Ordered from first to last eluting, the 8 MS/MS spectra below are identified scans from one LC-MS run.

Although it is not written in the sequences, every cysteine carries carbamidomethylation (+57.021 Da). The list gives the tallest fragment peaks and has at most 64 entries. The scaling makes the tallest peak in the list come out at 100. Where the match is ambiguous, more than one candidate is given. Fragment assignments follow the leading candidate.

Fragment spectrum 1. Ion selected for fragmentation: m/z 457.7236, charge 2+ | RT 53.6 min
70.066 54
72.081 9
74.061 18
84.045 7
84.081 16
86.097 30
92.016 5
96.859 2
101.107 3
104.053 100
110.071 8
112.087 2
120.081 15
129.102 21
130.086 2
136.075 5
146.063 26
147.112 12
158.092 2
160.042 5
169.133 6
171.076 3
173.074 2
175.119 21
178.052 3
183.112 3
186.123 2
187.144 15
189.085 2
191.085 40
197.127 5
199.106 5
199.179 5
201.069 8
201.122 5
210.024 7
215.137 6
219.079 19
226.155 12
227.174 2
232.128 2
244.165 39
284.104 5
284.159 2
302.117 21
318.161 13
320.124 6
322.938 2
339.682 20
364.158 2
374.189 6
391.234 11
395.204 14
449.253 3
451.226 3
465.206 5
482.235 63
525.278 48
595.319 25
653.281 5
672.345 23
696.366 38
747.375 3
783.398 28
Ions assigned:
175.119  y1 +R
395.204  y3 +GY
482.235  y4 +S
595.319  y5 +L
696.366  y6 +T
783.398  y7 +S
219.079  b2 +MS
320.124  b3 +T
158.092  y1-17
465.206  y4-17
339.682  y6-18^2
201.069  b2-18
302.117  b3-18
191.085  a2
183.112  LS-18 internal
187.144  TL-28 internal
197.127  TL-18 internal
201.122  LS internal
215.137  TL internal
74.061  immonium T
86.097  immonium L/I
104.053  immonium M
112.087  immonium R-17
136.075  immonium Y
Candidate: MSTLSGYR (99%)

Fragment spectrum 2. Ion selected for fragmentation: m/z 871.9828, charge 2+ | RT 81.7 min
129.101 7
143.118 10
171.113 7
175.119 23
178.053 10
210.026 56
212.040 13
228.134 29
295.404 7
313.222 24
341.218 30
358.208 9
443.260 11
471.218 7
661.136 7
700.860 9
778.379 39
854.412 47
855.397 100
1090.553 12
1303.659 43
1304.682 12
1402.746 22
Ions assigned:
358.208  y4
778.379  y8
1090.553  y11 +QLA
1303.659  y14 +GGV
1402.746  y15 +V
171.113  b2 +AV
228.134  b3 +G
341.218  b4 +L
129.101  y1-18
143.118  a2
313.222  a4
Candidate: AVGLVGGVQLAPHADGPGK (90%)

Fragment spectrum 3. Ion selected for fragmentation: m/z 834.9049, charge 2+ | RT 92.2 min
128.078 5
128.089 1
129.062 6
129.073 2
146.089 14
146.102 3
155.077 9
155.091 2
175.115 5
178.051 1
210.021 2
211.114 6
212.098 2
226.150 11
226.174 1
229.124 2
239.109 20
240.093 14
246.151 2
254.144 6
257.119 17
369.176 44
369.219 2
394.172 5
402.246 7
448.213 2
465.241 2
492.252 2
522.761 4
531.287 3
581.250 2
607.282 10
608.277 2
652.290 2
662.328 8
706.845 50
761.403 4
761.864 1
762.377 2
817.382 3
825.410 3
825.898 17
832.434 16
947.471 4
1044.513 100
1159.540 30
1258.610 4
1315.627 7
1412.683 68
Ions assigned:
402.246  y4
531.287  y5 +E
662.328  y6 +M
761.403  y7 +V
832.434  y8 +A
1044.513  y10 +PD
522.761  y10^2
1159.540  y11 +D
1258.610  y12 +V
1315.627  y13 +G
1412.683  y14 +P
706.845  y14^2
761.864  y15-18^2
394.172  b4-17
492.252  b5-18
607.282  b6-18
825.898  precursor-18^2
369.176  PGVD internal
Candidate: QQPGVDPDAVMEGVAR (99%)

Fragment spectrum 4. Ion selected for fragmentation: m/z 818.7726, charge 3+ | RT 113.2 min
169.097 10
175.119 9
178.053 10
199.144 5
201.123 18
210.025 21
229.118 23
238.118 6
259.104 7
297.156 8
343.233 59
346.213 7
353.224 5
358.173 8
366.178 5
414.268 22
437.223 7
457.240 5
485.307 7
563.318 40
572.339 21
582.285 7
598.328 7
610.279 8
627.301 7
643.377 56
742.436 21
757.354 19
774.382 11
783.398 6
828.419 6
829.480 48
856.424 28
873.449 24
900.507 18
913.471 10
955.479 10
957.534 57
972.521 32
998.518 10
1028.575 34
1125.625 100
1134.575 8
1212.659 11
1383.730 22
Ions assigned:
343.233  y3 +PVK
414.268  y4 +A
485.307  y5 +A
572.339  y6 +S
643.377  y7 +A
742.436  y8 +V
829.480  y9 +S
900.507  y10 +A
957.534  y11 +G
1028.575  y12 +A
1125.625  y13 +P
563.318  y13^2
1212.659  y14 +S
1383.730  y16 +GN
229.118  b2 +VE
627.301  b6
774.382  b7 +F
873.449  b8 +V
972.521  b9 +V
598.328  y14-17^2
610.279  b6-17
757.354  b7-17
856.424  b8-17
955.479  b9-17
201.123  a2
169.097  PA internal
199.144  VV internal
259.104  GNS internal
297.156  PAGA internal
346.213  FVV internal
358.173  VGNS internal
Candidate: VEGNNLFVVVGNSPAGASVASAAPVK (99%)

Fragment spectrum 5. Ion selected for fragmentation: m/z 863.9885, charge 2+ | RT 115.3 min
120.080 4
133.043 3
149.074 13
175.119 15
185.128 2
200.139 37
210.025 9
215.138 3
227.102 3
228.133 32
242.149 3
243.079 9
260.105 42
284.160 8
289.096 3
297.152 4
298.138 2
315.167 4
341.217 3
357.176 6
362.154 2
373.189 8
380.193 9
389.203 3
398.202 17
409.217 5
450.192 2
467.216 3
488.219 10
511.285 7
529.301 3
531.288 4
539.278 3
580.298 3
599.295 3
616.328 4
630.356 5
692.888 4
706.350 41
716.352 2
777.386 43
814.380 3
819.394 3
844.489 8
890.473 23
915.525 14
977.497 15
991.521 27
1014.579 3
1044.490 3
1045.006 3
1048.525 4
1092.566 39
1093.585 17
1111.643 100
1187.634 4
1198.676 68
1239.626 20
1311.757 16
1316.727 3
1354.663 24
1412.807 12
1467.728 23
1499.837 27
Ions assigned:
175.119  y1 +R
531.288  y4 +INE
630.356  y5 +V
844.489  y7 +TL
915.525  y8 +A
1111.643  y10 +PV
1198.676  y11 +S
1311.757  y12 +L
1412.807  y13 +T
1499.837  y14 +S
228.133  b2 +NI
315.167  b3 +S
529.301  b5 +TL
616.328  b6 +S
297.152  b3-18
298.138  b3-17
398.202  b4-18
511.285  b5-18
599.295  b6-17
200.139  a2
215.138  TL internal
284.160  SPV internal
357.176  INE internal
389.203  STLS internal
Candidate: NISTLSPVATLVINER (99%)
Another precursor seems to contribute: MQLDFTTIAPAEAYR/2 at m/z 863.93, with b2 260.105, b3 373.189, y3 409.217, b4 488.219, y6 706.350, y7 777.386, y8 890.473, y9 991.521, y10 1092.566, y11 1239.626, y12 1354.663

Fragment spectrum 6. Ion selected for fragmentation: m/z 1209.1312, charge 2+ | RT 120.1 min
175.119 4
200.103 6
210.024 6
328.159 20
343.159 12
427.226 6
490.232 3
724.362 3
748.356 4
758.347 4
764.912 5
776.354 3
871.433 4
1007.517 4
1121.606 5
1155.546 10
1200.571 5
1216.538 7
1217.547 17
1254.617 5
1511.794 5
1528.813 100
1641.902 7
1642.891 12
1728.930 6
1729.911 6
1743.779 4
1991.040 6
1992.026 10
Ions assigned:
1528.813  y13
764.912  y13^2
1641.902  y14 +I
1728.930  y15 +S
1991.040  y17 +DF
200.103  b2 +AQ
328.159  b3 +Q
427.226  b4 +V
776.354  b7 +DFS
1511.794  y13-17
758.347  b7-18
871.433  b8-18
748.356  a7
343.159  QVD internal
490.232  QVDF internal
Candidate: AQQVDFSIPYFSSGQQFIVKK (90%)

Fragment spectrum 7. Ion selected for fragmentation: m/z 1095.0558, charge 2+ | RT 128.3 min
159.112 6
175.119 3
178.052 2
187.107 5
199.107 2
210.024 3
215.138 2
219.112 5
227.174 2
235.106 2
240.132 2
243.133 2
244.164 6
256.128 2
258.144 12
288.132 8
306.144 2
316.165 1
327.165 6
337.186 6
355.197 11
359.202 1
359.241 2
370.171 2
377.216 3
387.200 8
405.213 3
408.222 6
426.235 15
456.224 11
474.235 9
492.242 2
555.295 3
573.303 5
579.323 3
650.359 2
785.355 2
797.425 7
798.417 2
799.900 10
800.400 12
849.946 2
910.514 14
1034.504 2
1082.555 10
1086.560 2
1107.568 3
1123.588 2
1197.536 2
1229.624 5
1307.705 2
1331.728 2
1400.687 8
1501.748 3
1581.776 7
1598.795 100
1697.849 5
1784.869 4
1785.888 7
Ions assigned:
175.119  y1 +R
359.241  y3 +LA
579.323  y5 +GY
650.359  y6 +A
797.425  y7 +F
910.514  y8 +I
1082.555  y10 +GD
1229.624  y11 +F
1400.687  y13 +GN
1501.748  y14 +T
1598.795  y15 +P
799.900  y15^2
1697.849  y16 +V
1784.869  y17 +S
187.107  b2 +SV
258.144  b3 +A
405.213  b4 +F
492.242  b5 +S
1581.776  y15-17
240.132  b3-18
387.200  b4-18
474.235  b5-18
573.303  b6-18
159.112  a2
377.216  a4
199.107  PT internal
219.112  AF internal
235.106  FS internal
256.128  PTG internal
288.132  AFS-18 internal
306.144  AFS internal
355.197  VPTG internal
370.171  PTGN internal
800.400  y15^2+i
1785.888  y17+i
Candidate: SVAFSVPTGNFGDIFAGYLAR (99%)

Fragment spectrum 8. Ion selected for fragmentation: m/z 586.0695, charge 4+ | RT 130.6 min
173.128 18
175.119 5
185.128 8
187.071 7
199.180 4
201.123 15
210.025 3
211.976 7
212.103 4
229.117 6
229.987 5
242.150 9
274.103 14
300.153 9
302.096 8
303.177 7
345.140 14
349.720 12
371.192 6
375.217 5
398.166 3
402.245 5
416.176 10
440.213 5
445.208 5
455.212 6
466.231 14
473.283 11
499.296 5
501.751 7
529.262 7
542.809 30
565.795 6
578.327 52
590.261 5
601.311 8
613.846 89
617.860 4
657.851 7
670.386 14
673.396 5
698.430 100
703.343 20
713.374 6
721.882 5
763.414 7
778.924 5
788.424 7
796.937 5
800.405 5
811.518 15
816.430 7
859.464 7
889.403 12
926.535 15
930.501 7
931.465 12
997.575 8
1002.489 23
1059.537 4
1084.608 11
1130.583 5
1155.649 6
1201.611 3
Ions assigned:
175.119  y1 +R
303.177  y3 +AG
402.245  y4 +V
473.283  y5 +A
698.430  y7 +PK
349.720  y7^2
811.518  y8 +I
926.535  y9 +D
997.575  y10 +A
499.296  y10^2
1084.608  y11 +S
542.809  y11^2
1155.649  y12 +A
578.327  y12^2
613.846  y13^2 +A
670.386  y14^2 +I
763.414  y16^2 +DA
590.261  b5
703.343  b6 +L
816.430  b7 +I
931.465  b8 +D
466.231  b8^2
1002.489  b9 +A
501.751  b9^2
185.128  AI internal
187.071  DA internal
229.117  ID internal
242.150  AVA internal
274.103  SAD internal
300.153  IDA internal
345.140  ASAD internal
371.192  DAIA internal
Candidate: MNKSELIDAIAASADIPKAVAGR (99%)
Another precursor seems to contribute: SLLQLAAEAADLADKAR/3 at m/z 585.99, with b2 201.123, y6 673.396, y7 788.424, y8 859.464, y9 930.501, y10 1059.537, y11 1130.583, y12 1201.611

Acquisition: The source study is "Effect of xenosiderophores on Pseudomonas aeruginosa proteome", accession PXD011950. Taxonomy: Pseudomonas aeruginosa PAO1. Sample details: strain: PAO1; material: cell lysate; medium: iron-starvation medium. Digest: trypsin. Acquired on Q Exactive.